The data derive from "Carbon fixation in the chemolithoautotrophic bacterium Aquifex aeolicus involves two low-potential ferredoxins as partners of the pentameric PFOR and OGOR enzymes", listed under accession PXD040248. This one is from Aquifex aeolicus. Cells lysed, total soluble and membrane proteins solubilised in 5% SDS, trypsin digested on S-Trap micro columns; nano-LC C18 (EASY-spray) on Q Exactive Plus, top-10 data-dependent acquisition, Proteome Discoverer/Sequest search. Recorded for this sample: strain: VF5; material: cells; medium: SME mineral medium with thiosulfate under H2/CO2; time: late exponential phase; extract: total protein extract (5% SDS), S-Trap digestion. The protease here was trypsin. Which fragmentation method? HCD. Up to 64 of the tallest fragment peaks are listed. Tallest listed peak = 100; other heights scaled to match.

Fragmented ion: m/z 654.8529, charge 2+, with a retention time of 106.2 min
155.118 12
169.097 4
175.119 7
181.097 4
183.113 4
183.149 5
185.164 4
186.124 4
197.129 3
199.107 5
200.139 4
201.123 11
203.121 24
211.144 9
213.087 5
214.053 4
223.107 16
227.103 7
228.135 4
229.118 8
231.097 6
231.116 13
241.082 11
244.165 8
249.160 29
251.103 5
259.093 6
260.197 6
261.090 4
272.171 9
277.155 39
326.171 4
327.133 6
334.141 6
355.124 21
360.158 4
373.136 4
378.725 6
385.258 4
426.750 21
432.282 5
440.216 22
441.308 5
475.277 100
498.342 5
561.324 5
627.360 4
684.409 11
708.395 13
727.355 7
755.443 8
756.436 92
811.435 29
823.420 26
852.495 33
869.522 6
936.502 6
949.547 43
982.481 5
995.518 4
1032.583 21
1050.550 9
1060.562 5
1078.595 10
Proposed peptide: VMEPPAGELLPR - 0.99
Elemental formula: C58H97N15O17S | Calculated mass: 1307.6908 Da | Share of listed intensity explained: 35% | Bond coverage: 9 of 11 | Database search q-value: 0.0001 | Protein: Hydrogenase expression/formation protein (hypE, O67132) | Location: 319-330 | Taxon: Aquifex aeolicus | Measured neutral mass: 1307.691 Da | Residues the ladder does not order: V1-M2, G7-E8
Peak annotations: 175.12: y1; 203.12: a2; 231.12: b2; 272.17: y2; 360.16: b3; 385.26: y3; 426.75: y8(2+); 475.28: y9(2+); 498.34: y4; 684.41: y6; 755.44: y7; 852.50: y8; 949.55: y9; 1078.60: y10
Looks chimeric with: IYYIPATQIAR, 2+, precursor 654.87. Ions: 277.16: b2; 440.22: b3; 756.44: y7; 869.52: y8; 1032.58: y9